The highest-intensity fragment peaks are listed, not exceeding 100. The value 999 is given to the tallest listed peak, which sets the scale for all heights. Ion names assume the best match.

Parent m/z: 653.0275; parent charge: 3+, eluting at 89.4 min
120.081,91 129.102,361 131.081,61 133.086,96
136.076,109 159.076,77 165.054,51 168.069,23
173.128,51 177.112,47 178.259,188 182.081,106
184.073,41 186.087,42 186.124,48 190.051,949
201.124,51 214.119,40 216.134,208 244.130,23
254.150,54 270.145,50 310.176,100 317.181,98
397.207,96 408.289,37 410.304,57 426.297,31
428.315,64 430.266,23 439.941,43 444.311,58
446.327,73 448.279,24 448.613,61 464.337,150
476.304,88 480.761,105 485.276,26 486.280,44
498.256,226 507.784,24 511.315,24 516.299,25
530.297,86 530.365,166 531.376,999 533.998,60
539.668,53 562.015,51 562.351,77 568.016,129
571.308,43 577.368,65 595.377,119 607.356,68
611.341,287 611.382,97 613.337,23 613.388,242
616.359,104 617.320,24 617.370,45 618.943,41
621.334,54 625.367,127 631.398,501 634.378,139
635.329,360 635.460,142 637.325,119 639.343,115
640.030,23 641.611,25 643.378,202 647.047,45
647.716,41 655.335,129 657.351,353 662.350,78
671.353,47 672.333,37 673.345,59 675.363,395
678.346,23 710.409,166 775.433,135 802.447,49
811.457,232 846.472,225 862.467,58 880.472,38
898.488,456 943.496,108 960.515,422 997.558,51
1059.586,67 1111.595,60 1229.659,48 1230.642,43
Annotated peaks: 120.08 [immonium F] | 131.08 [a2] | 136.08 [immonium Y] | 159.08 [b2] | 182.08 [y1] | 254.15 [b3-H2O] | 310.18 [y2] | 317.18 [int. TSK] | 397.21 [y3] | 430.27 [int. LTSK] | 480.76 [b9^2] | 498.26 [y4] | 530.30 [b10^2] | 611.34 [y5] | 662.35 [b6] | 710.41 [y6] | 775.43 [b7] | 811.46 [y7] | 846.47 [b8] | 880.47 [y8-H2O] | 898.49 [y8] | 943.50 [b9-NH3] | 960.52 [b9] | 997.56 [y9] | 1059.59 [b10] | 1111.60 [y10] | 1229.66 [b12-H2O] | 1230.64 [b12-NH3]
Best candidate: ASLDKFLANVSTVLTSKY [very high]
Modifications: none | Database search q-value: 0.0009 | Protein: Hemoglobin subunit alpha (HBA, P01966) | Protein positions: 124-141 | Protein's organism: Bos taurus | Observed mass: 1956.061 Da | Order taken from the database: A1-S2, L3-F6

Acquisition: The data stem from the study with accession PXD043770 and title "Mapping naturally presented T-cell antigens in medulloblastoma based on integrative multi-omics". organism=Homo sapiens. Conditions of this sample: material: brain tumor tissue; clinical group: medulloblastoma; extract: HLA class II immunoprecipitation (Tü39 and L243). No enzymatic digestion preceded the measurement of these peptides. Mass spectrometer Orbitrap Fusion Lumos, fragmentation HCD.